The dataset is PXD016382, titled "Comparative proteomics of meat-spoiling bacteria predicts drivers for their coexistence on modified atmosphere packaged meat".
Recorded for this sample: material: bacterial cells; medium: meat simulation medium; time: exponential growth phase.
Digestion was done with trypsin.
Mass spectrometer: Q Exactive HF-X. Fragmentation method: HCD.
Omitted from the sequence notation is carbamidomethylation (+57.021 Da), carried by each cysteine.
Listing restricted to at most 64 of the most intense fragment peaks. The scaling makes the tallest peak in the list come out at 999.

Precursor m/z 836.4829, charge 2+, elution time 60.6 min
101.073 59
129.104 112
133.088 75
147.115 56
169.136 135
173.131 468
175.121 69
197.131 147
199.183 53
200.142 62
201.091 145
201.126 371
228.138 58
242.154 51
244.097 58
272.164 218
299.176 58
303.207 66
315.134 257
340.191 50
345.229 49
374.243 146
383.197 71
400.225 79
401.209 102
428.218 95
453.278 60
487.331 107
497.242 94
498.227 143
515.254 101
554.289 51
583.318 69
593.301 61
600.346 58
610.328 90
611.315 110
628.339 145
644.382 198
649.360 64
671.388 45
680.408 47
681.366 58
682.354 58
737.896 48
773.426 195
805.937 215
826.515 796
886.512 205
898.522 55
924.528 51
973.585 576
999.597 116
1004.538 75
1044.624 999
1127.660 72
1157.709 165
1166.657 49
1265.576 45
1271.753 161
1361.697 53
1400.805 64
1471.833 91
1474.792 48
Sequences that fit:
  TVAENIAFPLEIAGVK: 99%
Chemical formula: C77H126N18O23
Theoretical neutral mass: 1670.9243 Da
Precursor mass error: +16.1 ppm
Share of listed intensity explained: 72%
Bond coverage: 11 of 15
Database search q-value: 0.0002
Measured neutral mass: 1670.951 Da
Peak labels:
147.115 → y1
303.207 → y3
374.243 → y4
487.331 → y5
826.515 → y8
973.585 → y9
1044.624 → y10
1157.709 → y11
1271.753 → y12
1400.805 → y13
1471.833 → y14
201.126 → b2
272.164 → b3
401.209 → b4
515.254 → b5
628.339 → b6
129.104 → y1-H2O
383.197 → b4-H2O
497.242 → b5-H2O
498.227 → b5-NH3
610.328 → b6-H2O
611.315 → b6-NH3
681.366 → b7-H2O
682.354 → b7-NH3
173.131 → a2
600.346 → a6
200.142 → internal NI-CO
201.091 → internal AE
228.138 → internal NI
242.154 → internal IAG
244.097 → internal EN
299.176 → internal NIA
315.134 → internal AEN
340.191 → internal PLE
428.218 → internal AENI
453.278 → internal PLEI